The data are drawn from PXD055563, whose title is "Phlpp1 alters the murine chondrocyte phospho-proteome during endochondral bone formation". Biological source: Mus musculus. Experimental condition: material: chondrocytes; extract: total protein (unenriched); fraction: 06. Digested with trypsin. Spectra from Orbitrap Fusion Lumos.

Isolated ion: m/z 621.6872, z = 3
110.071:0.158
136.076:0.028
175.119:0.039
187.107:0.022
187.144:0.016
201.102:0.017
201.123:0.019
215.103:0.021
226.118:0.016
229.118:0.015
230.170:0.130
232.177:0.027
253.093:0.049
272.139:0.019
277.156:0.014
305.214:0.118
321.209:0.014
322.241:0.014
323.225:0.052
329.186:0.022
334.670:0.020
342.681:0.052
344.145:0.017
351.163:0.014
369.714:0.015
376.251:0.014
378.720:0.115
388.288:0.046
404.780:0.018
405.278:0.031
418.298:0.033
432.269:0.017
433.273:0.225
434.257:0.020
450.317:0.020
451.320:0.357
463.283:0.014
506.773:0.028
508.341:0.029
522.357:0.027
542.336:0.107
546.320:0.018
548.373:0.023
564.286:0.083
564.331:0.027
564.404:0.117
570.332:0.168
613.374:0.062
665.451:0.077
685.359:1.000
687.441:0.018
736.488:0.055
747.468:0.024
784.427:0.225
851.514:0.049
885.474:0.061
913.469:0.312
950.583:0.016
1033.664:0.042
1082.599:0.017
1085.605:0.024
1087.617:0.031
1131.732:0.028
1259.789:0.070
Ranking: {"(tmtpro)-QHDVEVDATLK(tmtpro)": "near certain"}
Theoretical neutral mass: 1862.0395 Da
Precursor mass error: +0.2 ppm
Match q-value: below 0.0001
Protein match: Collagen alpha-1(II) chain (Col2a1, P28481)
Taxon: Mus musculus
Neutral mass: 1862.040 Da
Order taken from the database: none
Peak annotations:
451.320  y(1) +K(tmtpro)
564.404  y(2) +L
665.451  y(3) +T
736.488  y(4) +A
851.514  y(5) +D
950.583  y(6) +V
433.273  b(1) +(tmtpro)-Q
570.332  b(2) +H
685.359  b(3) +D
784.427  b(4) +V
913.469  b(5) +E
506.773  b(6)^2+ +V
564.286  b(7)^2+ +D
277.156  b(2)-NH3^2+
334.670  b(3)-NH3^2+
405.278  a(1)
542.336  a(2)
885.474  a(5)
187.107  int(DV-CO)
201.123  int(VE-CO)
215.103  int(DV)
229.118  int(VE)
253.093  int(HD)
344.145  int(DVE)
110.071  immonium H
305.214  whole tag